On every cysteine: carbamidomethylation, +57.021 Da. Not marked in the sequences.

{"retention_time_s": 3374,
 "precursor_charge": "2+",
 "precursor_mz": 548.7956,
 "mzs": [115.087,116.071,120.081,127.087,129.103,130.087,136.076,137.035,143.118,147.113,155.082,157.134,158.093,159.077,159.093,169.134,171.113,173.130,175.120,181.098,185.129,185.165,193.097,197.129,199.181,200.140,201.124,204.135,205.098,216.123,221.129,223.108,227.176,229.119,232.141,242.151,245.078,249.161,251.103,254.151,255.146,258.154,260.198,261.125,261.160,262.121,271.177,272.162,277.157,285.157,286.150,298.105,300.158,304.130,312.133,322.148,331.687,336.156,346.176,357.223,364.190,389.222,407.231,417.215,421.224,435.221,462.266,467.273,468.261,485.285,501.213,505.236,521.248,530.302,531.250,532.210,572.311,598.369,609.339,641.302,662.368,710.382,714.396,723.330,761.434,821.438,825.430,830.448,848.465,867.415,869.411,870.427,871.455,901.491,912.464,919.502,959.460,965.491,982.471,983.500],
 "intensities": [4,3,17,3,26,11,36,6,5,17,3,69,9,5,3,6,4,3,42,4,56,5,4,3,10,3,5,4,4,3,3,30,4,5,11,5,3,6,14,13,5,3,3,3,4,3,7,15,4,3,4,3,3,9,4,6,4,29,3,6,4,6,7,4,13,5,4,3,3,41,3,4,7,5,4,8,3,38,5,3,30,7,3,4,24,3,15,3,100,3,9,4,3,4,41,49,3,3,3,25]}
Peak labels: 175.120 (y1) | 421.224 (y3) | 662.368 (y5) | 331.687 (y5^2) | 825.430 (y6) | 912.464 (y7) | 983.500 (y8) | 185.129 (b2) | 272.162 (b3) | 435.221 (b4) | 158.093 (y1-17) | 357.223 (y3-64) | 485.285 (y4-64) | 598.369 (y5-64) | 761.434 (y6-64) | 848.465 (y7-64) | 919.502 (y8-64) | 965.491 (y8-18) | 254.151 (b3-18) | 417.215 (b4-18) | 530.302 (b5-18) | 157.134 (a2) | 407.231 (a4) | 346.176 (SYI-18 internal) | 364.190 (SYI internal) | 136.076 (immonium Y)
Sequences that fit: {"IASYIQVM[+15.9949]R": "99%"}
Modifications: oxidation on M8
Formula: C48H81N13O14S
Theoretical neutral mass: 1095.5747 Da
Matched intensity: 60%
Bonds covered: 6 of 8
Protein: Vitellogenin domain-containing protein (101743290, A0A8R2M810)
Organism: Bombyx mori
Order not fixed by the main ion series: I5-Q6, V7-M8

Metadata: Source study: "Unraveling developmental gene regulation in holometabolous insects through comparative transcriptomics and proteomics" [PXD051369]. The sample material stems from Bombyx mori. The sample: material: whole animal; time: pupa, day 3 post-pupation; stage: pupa. The protease here was trypsin. The mass spectrometer used was Orbitrap Exploris 480, with HCD as the fragmentation method.